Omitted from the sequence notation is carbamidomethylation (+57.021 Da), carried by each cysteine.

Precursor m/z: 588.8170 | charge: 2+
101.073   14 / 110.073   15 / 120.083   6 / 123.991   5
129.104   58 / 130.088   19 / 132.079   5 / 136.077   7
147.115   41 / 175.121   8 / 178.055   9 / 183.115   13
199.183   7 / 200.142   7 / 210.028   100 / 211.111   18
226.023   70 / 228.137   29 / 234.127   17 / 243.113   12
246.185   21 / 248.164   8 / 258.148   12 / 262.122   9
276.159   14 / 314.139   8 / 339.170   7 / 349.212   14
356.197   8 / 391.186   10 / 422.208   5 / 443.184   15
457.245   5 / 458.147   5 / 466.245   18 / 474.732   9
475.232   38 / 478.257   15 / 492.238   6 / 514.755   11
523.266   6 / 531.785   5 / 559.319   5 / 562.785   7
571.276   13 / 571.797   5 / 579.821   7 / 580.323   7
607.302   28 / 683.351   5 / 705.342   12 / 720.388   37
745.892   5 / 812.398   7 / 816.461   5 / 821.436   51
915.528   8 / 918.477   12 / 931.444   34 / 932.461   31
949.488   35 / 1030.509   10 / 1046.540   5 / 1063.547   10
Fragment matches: 129.104 (y1-H2O); 821.436 (y7); 147.115 (y1); 720.388 (y6); 228.137 (b2); 607.302 (y5); 130.088 (y1-NH3); 466.245 (y8-H2O^2); 211.111 (b2-NH3); 478.257 (y4); 349.212 (y3); 101.073 (Imm-Q); 1063.547 (y9); 248.164 (y2); 356.197 (b3); 200.142 (a2); 339.170 (b3-NH3); 523.266 (y9-H2O^2); 457.245 (b4)
Interpretation: LNQTLEETTK [firm, 99%]
Modified residues: none
Molecular formula: C49H85N13O20
Precursor error: +13.6 ppm
Matched intensity: 37%
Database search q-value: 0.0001
Protein: Rqc2 homolog RqcH (fbnA, A0A1D2KVW8)
Protein positions: 309-318
Observed mass: 1175.619 Da
Order taken from the database: none

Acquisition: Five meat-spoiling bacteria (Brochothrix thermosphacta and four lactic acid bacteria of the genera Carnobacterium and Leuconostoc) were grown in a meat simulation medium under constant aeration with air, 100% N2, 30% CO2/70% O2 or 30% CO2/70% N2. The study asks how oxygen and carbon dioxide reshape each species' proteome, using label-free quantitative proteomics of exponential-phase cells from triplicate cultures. The peptides result from digestion with trypsin. The measurements used Q Exactive HF-X as the mass spectrometer and HCD for fragmentation.